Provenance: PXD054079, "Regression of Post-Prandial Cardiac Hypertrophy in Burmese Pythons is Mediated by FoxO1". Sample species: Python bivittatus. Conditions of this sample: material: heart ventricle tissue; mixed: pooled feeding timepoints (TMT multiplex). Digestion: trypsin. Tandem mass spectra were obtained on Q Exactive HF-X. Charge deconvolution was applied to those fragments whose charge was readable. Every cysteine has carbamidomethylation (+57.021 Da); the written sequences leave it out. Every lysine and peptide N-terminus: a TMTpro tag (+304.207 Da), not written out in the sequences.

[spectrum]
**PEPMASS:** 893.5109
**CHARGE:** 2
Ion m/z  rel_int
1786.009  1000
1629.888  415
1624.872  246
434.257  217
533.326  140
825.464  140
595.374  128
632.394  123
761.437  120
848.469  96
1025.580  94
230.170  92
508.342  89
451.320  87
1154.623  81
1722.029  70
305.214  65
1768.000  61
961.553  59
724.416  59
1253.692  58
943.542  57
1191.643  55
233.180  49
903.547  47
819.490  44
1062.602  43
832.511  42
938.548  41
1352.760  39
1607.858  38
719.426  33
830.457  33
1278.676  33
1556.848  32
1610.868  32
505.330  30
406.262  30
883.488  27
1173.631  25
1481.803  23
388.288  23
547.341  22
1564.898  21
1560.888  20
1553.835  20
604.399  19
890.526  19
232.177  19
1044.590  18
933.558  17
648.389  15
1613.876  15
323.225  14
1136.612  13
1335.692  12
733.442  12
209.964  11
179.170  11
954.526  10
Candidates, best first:
  EVVESITESGK	99%
Formula: C65[13C]14H134N14[15N]4O27; Monoisotopic mass: 1785.0017 Da; Precursor error: +3.1 ppm; Intensity explained: 67%; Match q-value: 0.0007; Source protein: LanC-like protein 2 (LANCL2, A0A9F2KUB8); Protein positions: 231-241; Order not fixed by the main ion series: none
Assigned peaks:
451.320,y1 +K
508.342,y2 +G
595.374,y3 +S
724.416,y4 +E
825.464,y5 +T
938.548,y6 +I
1025.580,y7 +S
1154.623,y8 +E
1253.692,y9 +V
1352.760,y10 +V
434.257,b1 +E
533.326,b2 +V
632.394,b3 +V
761.437,b4 +E
848.469,b5 +S
961.553,b6 +I
1062.602,b7 +T
1191.643,b8 +E
1278.676,b9 +S
1335.692,b10 +G
1136.612,y8-H2O
830.457,b5-H2O
943.542,b6-H2O
1044.590,b7-H2O
1173.631,b8-H2O
406.262,a1
505.330,a2
604.399,a3
733.442,a4
933.558,a6
1786.009,prec
305.214,intact tag